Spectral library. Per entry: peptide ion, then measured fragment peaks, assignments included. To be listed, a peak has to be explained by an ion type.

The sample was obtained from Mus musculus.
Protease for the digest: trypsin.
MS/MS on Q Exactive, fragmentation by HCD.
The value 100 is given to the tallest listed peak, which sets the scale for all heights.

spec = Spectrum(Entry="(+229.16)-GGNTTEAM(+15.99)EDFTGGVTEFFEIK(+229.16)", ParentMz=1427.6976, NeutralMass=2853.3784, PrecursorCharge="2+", peakList=[(120.081,25,"immonium F"),(159.077,4,"internal TG"),(185.093,3,"internal TT-H2O"),(203.103,4,"internal TT"),(213.087,3,"internal TE-H2O"),(216.097,3,"internal NT"),(230.170,100,"tag ion"),(231.098,10,"internal TE"),(259.197,11,"a1"),(277.118,10,"internal EF"),(287.192,18,"b1"),(316.218,11,"a2"),(344.213,18,"b2"),(376.276,94,"y1"),(424.186,3,"internal EFF"),(430.261,24,"a3"),(458.256,40,"b3"),(489.360,54,"y2"),(531.310,22,"a4"),(559.305,29,"b4"),(600.391,3,"y3-H2O"),(618.404,24,"y3"),(632.357,14,"a5"),(642.340,10,"b5-H2O"),(660.350,25,"b5"),(761.397,21,"a6"),(765.474,17,"y4"),(771.387,4,"b6-H2O"),(789.394,41,"b6"),(860.430,27,"b7"),(912.538,12,"y5"),(1142.633,4,"y7"),(1187.545,21,"b10-CH4SO"),(1355.738,4,"y10"),(1356.739,4,"y10 isotope")])
How sure: almost certain, 99%

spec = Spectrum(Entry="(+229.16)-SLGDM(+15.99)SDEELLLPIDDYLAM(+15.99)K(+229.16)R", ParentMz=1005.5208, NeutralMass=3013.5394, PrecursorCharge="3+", peakList=[(102.055,17,"immonium E"),(136.076,14,"immonium Y"),(175.119,21,"y1"),(230.170,81,"tag ion"),(289.207,16,"a1"),(317.202,37,"b1"),(326.171,10,"internal PID"),(332.109,9,"internal SDE"),(356.108,7,"internal DEE-H2O"),(372.177,6,"internal EEL"),(374.119,15,"internal DEE"),(402.292,10,"a2"),(430.287,28,"b2"),(441.198,14,"internal PIDD"),(461.152,7,"internal SDEE"),(481.803,66,"y6-CH4SO^2+"),(487.308,22,"b3"),(513.802,13,"y6^2+"),(532.378,11,"y2"),(539.317,40,"y7-CH4SO^2+"),(571.317,9,"y7^2+"),(574.339,12,"a4"),(584.323,6,"b4-H2O"),(602.335,100,"b4"),(615.414,9,"y3-CH4SO"),(685.372,16,"y9^2+"),(686.451,10,"y4-CH4SO"),(701.898,57,"y10-CH4SO^2+"),(733.893,9,"y10^2+"),(734.396,10,"y10^2+ isotope"),(749.369,20,"b5"),(772.404,17,"b6-CH4SO"),(799.535,7,"y5-CH4SO"),(836.403,17,"b6"),(887.431,41,"b7-CH4SO"),(951.429,25,"b7"),(962.598,27,"y6-CH4SO"),(1016.473,18,"b8-CH4SO"),(1077.627,16,"y7-CH4SO"),(1080.472,9,"b8"),(1145.515,38,"b9-CH4SO"),(1192.651,8,"y8-CH4SO"),(1209.515,24,"b9"),(1258.599,24,"b10-CH4SO"),(1322.595,5,"b10"),(1323.596,6,"b10 isotope"),(1371.683,14,"b11-CH4SO"),(1402.789,65,"y10-CH4SO"),(1435.672,5,"b11"),(1466.786,12,"y10"),(1484.765,8,"b12-CH4SO"),(1515.870,11,"y11-CH4SO")])
How sure: almost certain, 99%